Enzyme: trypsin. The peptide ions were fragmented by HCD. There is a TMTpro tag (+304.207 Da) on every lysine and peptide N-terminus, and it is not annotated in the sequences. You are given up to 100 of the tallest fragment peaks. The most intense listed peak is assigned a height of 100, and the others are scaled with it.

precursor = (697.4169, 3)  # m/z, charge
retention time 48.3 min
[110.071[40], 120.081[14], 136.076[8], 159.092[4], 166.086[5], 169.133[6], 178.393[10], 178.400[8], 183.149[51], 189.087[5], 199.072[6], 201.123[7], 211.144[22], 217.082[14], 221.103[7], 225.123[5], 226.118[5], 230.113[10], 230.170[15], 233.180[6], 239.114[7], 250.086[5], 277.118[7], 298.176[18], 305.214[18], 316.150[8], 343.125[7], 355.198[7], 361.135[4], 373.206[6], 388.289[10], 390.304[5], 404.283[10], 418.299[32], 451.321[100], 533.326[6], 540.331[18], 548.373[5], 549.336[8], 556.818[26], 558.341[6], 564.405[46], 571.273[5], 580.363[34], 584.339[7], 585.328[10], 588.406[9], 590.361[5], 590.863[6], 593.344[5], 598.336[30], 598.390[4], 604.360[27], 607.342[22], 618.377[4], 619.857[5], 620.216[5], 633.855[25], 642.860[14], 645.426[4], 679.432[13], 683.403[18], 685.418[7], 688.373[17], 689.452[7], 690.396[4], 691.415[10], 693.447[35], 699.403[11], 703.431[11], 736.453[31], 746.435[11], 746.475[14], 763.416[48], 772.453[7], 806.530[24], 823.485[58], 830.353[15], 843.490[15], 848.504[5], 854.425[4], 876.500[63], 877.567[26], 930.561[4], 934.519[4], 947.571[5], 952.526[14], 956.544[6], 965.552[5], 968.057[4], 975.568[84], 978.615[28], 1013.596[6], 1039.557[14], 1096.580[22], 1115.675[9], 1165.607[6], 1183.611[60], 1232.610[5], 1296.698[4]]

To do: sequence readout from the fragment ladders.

With m/z 697.4169 and charge 3+, the precursor has a neutral mass of 2089.229 Da.

For the y series, read from the C-terminus and start from water plus a proton (19.018):
y1 451.321: +432.303 = K(+304.21)
y2 580.363: +129.042 = E
y3 693.447: +113.084 = L/I
y4 806.530: +113.083 = L/I
y5 877.567: +71.037 = A
y6 978.615: +101.048 = T
y7 1115.675: +137.060 = H
Remaining mass between the last y ion and MH+: 974.56 = an unassigned stretch

b ions, from the N-terminus, starting at a proton (1.007):
b1 404.283: +403.276 = V with the terminal +304.21
b2 533.326: +129.043 = E
b4 763.416: +230.090 = possibly E + T, or M + V
b5 876.500: +113.084 = L/I
b6 975.568: +99.068 = V

The steps fix VE[gap 230.090]LVHTALLEK, where a mass stands for residues that they leave open. L = Leu or Ile.

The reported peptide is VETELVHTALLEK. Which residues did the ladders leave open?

230.090: TE, 230.090 by calculation
Total: 2089.228 Da calculated, 2089.229 Da from the precursor.

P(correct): 99%
Peaks accounted for:
451.321 y(1)
580.363 y(2)
693.447 y(3)
806.530 y(4)
877.567 y(5)
978.615 y(6)
1115.675 y(7)
558.341 y(7)++
404.283 b(1)
533.326 b(2)
763.416 b(4)
876.500 b(5)
975.568 b(6)
556.818 b(7)++
607.342 b(8)++
642.860 b(9)++
699.403 b(10)++
549.336 y(7)-H2O++
598.336 b(8)-H2O++
633.855 b(9)-H2O++
690.396 b(10)-H2O++
848.504 a(5)
947.571 a(6)
691.415 prec-H2O+++
221.103 int(HT-H2O)
239.114 int(HT)
110.071 imm(H)
305.214 whole tag